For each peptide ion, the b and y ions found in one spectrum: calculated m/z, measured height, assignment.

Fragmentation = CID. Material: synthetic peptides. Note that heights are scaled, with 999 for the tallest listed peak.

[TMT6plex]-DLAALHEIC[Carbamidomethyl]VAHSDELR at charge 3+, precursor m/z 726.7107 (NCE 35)
266.640|25 "y4²⁺" / 288.203|287 "y2" / 345.197|62 "b1" / 378.685|25 "y6²⁺" / 414.204|25 "y7²⁺" /
417.246|200 "y3" / 425.753|362 "b6²⁺" / 458.281|37 "b2" / 463.738|25 "y8²⁺" / 490.274|999 "b7²⁺" /
529.318|125 "b3" / 532.273|162 "y4" / 543.753|62 "y9²⁺" / 546.816|537 "b8²⁺" / 600.355|500 "b4" /
619.305|287 "y5" / 626.831|549 "b9²⁺" / 664.817|162 "y11²⁺" / 676.366|362 "b10²⁺" / 711.884|475 "b11²⁺" /
713.440|699 "b5" / 756.363|524 "y6" / 780.414|187 "b12²⁺" / 789.888|62 "y13²⁺" / 823.930|87 "b13²⁺" /
825.407|37 "y14²⁺" / 827.401|624 "y7" / 850.498|150 "b6" / 860.925|50 "y15²⁺" / 881.443|537 "b14²⁺" /
917.467|87 "y16²⁺" / 926.469|275 "y8" / 945.964|849 "b15²⁺" / 979.541|150 "b7" / 1002.507|187 "b16²⁺" /
1086.500|487 "y9" / 1092.625|87 "b8" / 1199.584|225 "y10" / 1328.626|75 "y11" / 1351.724|25 "b10" /
1422.761|37 "b11"

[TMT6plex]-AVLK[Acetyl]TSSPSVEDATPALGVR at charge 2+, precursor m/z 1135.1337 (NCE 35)
331.209|10 "y3" / 400.276|220 "b2" / 444.293|20 "y4" / 513.360|230 "b3" / 514.772|40 "y10²⁺" /
515.330|10 "y5" / 612.383|210 "y6" / 656.349|10 "y13²⁺" / 683.465|430 "b4" / 713.430|60 "y7" /
784.468|999 "y8" / 871.545|190 "b6" / 899.495|170 "y9" / 913.491|10 "b16²⁺" / 958.577|320 "b7" /
1028.537|130 "y10" / 1142.662|20 "b9" / 1214.638|80 "y12" / 1241.730|70 "b10" / 1311.690|799 "y13" /
1370.773|90 "b11" / 1398.722|250 "y14" / 1485.754|659 "y15" / 1556.837|60 "b13" / 1586.802|450 "y16" /
1657.885|120 "b14" / 1756.908|180 "y17" / 1825.974|20 "b16" / 1869.992|130 "y18" / 1939.059|20 "b17" /
1969.060|70 "y19"

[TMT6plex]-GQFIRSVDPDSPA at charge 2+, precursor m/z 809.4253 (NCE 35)
415.250|20 "b2" / 459.772|10 "b6²⁺" / 486.219|50 "y5" / 509.306|20 "b7²⁺" / 562.319|20 "b3" /
566.819|999 "b8²⁺" / 615.346|20 "b9²⁺" / 666.333|10 "y12²⁺" / 672.859|500 "b10²⁺" / 675.403|30 "b4" /
700.315|10 "y7" / 716.375|130 "b11²⁺" / 764.901|440 "b12²⁺" / 787.347|70 "y8" / 831.504|10 "b5" /
943.448|10 "y9" / 1132.631|210 "b8" / 1431.743|10 "b11"

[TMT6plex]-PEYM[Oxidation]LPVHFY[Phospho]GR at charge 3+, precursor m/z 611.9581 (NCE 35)
175.119|20 "y1" / 232.140|20 "y2" / 311.623|20 "y4²⁺" / 380.152|999 "y5²⁺" / 429.687|40 "y6²⁺" /
456.266|230 "b2" / 475.170|260 "y3" / 478.213|759 "y7²⁺" / 534.755|110 "y8²⁺" / 606.818|10 "b8²⁺" /
619.329|290 "b3" / 622.238|719 "y4" / 680.352|90 "b9²⁺" / 689.804|140 "y10²⁺" / 754.326|20 "y11²⁺" /
759.297|669 "y5" / 766.364|380 "b4" / 801.867|30 "b10²⁺" / 830.378|160 "b11²⁺" / 858.366|160 "y6" /
879.448|629 "b5" / 955.419|450 "y7" / 976.501|10 "b6" / 1068.503|80 "y8" / 1075.570|240 "b7"

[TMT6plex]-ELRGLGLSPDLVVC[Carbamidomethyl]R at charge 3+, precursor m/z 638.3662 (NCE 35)
314.703|150 "b3²⁺" / 335.150|90 "y2" / 343.213|50 "b4²⁺" / 359.213|170 "b1" / 399.755|50 "b5²⁺" /
428.266|120 "b6²⁺" / 429.729|110 "y7²⁺" / 434.218|210 "y3" / 472.297|80 "b2" / 473.245|80 "y8²⁺" /
484.808|140 "b7²⁺" / 528.324|619 "b8²⁺" / 529.787|160 "y9²⁺" / 533.286|210 "y4" / 576.851|70 "b9²⁺" /
614.840|50 "y11²⁺" / 628.398|240 "b3" / 634.364|40 "b10²⁺" / 646.370|919 "y5" / 685.419|40 "b4" /
690.906|799 "b11²⁺" / 721.401|30 "y13²⁺" / 740.440|999 "b12²⁺" / 761.397|170 "y6" / 777.943|509 "y14²⁺" /
789.974|480 "b13²⁺" / 798.503|90 "b5" / 855.525|80 "b6" / 858.450|450 "y7" / 869.990|100 "b14²⁺" /
945.482|160 "y8" / 968.609|80 "b7" / 1055.641|70 "b8" / 1058.566|30 "y9" / 1115.588|40 "y10" /
1228.672|10 "y11" / 1267.721|10 "b10" / 1285.693|40 "y12" / 1380.805|10 "b11"

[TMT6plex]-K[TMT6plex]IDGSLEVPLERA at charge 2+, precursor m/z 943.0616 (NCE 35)
535.796|10 "y10²⁺" / 536.842|20 "b6²⁺" / 585.336|170 "y5" / 587.428|220 "b1" / 593.309|10 "y11²⁺" /
601.363|90 "b7²⁺" / 650.897|70 "b8²⁺" / 684.404|410 "y6" / 699.424|40 "b9²⁺" / 700.512|90 "b2" /
755.966|50 "b10²⁺" / 813.446|50 "y7" / 815.539|999 "b3" / 820.487|50 "b11²⁺" / 872.561|60 "b4" /
898.538|460 "b12²⁺" / 926.531|70 "y8" / 959.593|30 "b5" / 1013.563|20 "y9" / 1070.584|939 "y10" /
1072.677|80 "b6" / 1185.611|110 "y11" / 1201.719|410 "b7" / 1298.695|120 "y12" / 1300.788|270 "b8" /
1639.967|50 "b11"

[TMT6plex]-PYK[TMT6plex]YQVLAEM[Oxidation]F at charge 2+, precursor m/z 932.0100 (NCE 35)
569.837|143 "b5²⁺" / 619.371|285 "b6²⁺" / 675.913|371 "b7²⁺" / 711.431|457 "b8²⁺" / 775.953|999 "b9²⁺" /
847.544|57 "b3" / 849.470|428 "b10²⁺" / 1010.608|57 "b4" / 1138.666|86 "b5" / 1237.734|171 "b6" /
1350.819|114 "b7" / 1421.856|86 "b8" / 1550.898|57 "b9"

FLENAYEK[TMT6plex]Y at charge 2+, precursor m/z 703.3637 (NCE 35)
261.160|101 "b2" / 390.202|101 "b3" / 416.226|56 "y4²⁺" / 504.245|123 "b4" / 508.766|22 "y6²⁺" /
539.339|696 "y2" / 573.287|213 "y7²⁺" / 575.282|404 "b5" / 612.827|831 "b8²⁺" / 629.829|67 "y8²⁺" /
668.382|999 "y3" / 738.346|180 "b6" / 831.445|876 "y4" / 867.388|135 "b7" / 902.482|135 "y5" /
1016.525|270 "y6" / 1145.568|90 "y7"